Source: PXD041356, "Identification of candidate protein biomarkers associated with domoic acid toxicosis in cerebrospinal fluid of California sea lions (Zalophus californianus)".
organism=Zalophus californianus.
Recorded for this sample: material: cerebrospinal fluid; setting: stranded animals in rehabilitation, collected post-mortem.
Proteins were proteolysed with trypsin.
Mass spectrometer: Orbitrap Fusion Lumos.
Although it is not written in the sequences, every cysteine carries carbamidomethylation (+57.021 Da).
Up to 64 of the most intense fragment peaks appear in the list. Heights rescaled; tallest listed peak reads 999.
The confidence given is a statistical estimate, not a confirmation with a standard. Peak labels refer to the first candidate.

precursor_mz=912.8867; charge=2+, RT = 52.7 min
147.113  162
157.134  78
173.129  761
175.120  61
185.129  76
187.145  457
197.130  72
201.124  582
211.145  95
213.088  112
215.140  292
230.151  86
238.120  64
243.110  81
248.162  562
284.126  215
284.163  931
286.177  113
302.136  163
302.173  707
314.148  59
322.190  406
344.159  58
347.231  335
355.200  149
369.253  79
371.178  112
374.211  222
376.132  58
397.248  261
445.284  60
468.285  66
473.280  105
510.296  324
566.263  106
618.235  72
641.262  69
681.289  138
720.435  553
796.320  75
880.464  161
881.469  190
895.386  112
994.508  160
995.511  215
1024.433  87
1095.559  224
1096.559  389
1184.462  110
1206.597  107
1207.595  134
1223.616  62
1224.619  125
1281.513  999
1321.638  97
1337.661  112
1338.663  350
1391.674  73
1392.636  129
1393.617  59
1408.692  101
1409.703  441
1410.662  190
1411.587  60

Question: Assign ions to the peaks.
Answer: y1 +R at 175.12; y2 +F at 322.19; y4 +ED at 566.26; y5 +D at 681.29; y6 +D at 796.32; y7 +V at 895.39; y8 +E at 1024.43; y9 +C at 1184.46; y10 +P at 1281.51; y10++ at 641.26; b3 +ETA at 302.14; b2-H2O at 213.09; b3-H2O at 284.13

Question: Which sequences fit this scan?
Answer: {"ETALEPCEVDDEDFR": 0.99}

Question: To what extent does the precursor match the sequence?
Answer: The computed m/z is 912.8833; the error is therefore +3.8 ppm.